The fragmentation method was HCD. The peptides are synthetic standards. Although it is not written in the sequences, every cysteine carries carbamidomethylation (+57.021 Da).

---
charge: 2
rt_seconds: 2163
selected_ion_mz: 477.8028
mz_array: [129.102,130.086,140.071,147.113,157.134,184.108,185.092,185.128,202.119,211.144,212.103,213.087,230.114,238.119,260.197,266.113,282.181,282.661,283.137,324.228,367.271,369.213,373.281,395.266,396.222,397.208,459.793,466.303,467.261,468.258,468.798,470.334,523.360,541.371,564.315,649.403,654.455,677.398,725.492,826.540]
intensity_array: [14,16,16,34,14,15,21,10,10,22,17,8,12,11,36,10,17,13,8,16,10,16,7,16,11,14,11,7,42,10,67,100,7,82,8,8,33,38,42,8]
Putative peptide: QTALAPLIK
Posterior probability: 0.99
Theoretical neutral mass: 953.5910 Da; Observed mass: 953.591 Da
Annotation:
147.113,y(1)
260.197,y(2)
373.281,y(3)
470.334,y(4)
541.371,y(5)
654.455,y(6)
725.492,y(7)
826.540,y(8)
230.114,b(2)
129.102,y(1)-H2O
130.086,y(1)-NH3
212.103,b(2)-H2O
213.087,b(2)-NH3
283.137,b(3)-H2O
396.222,b(4)-H2O
397.208,b(4)-NH3
467.261,b(5)-H2O
564.315,b(6)-H2O
677.398,b(7)-H2O
202.119,a(2)
468.798,precursor-H2O++
157.134,internal AL-CO
185.128,internal AL
211.144,internal PL
282.181,internal LAP
324.228,internal PLI
395.266,internal LAPL